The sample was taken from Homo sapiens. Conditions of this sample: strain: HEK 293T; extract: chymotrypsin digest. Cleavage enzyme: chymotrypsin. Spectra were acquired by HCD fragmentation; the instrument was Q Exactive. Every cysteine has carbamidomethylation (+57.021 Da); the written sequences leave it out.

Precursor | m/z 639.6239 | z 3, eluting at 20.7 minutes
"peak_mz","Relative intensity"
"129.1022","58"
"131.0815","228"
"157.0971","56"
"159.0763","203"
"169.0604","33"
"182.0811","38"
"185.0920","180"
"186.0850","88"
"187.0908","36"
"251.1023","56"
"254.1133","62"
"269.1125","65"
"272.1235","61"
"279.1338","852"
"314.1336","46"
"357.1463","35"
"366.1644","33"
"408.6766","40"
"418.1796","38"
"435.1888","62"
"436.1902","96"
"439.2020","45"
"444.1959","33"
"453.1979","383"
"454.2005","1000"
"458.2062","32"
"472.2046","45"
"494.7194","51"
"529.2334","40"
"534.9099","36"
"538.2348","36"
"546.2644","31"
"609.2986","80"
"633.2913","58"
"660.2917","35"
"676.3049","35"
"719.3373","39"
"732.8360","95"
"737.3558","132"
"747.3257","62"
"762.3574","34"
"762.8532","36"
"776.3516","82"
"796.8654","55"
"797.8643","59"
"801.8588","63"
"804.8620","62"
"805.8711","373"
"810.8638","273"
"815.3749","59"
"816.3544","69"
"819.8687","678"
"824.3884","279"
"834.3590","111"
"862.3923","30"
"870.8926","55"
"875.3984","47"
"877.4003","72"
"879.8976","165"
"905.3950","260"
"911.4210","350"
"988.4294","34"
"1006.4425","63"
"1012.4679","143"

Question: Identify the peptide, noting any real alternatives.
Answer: SAESRESSATSSQRSSPY
How sure: confident
Could also be: n/a

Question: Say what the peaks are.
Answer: 279.1338 = y2 | 819.8687 = b16^2 | 453.1979 = y4 | 911.4210 = y8 | 824.3884 = y7 | 810.8638 = b16-H2O^2 | 905.3950 = b9 | 131.0815 = a2 | 159.0763 = b2 | 185.0920 = int. SP | 879.8976 = y16^2 | 1012.4679 = y9 | 737.3558 = y6 | 834.3590 = b8 | 732.8360 = b14^2 | 776.3516 = b15^2 | 609.2986 = y5 | 877.4003 = a9 | 816.3544 = b8-H2O | 1006.4425 = b10 | 747.3257 = b7 | 254.1133 = int. SSP-H2O | 435.1888 = y4-H2O | 272.1235 = int. SSP | 815.3749 = y15^2 | 157.0971 = int. SP-CO | 870.8926 = y16-H2O^2 | 494.7194 = b10-H2O^2 | 408.6766 = b8-H2O^2 | 182.0811 = y1 | 762.8532 = y14-H2O^2 | 538.2348 = b11-H2O^2 | 660.2917 = b6 | 988.4294 = b10-H2O | 444.1959 = b9-H2O^2 | 366.1644 = y3

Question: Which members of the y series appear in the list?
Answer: y1, y2, y3, y4, y5, y6, y7, y8, y9, y15 and y16.

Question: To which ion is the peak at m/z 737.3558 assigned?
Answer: You are looking at y6 at m/z 737.3558, which corresponds to the last 6 residues (QRSSPY), charge 1+.

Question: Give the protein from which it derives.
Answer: Protein PRRC2B (PRRC2B, Q5JSZ5), residues 1676 to 1693.

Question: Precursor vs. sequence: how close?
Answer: By calculation the m/z is 639.6242, which means an error of -0.5 ppm.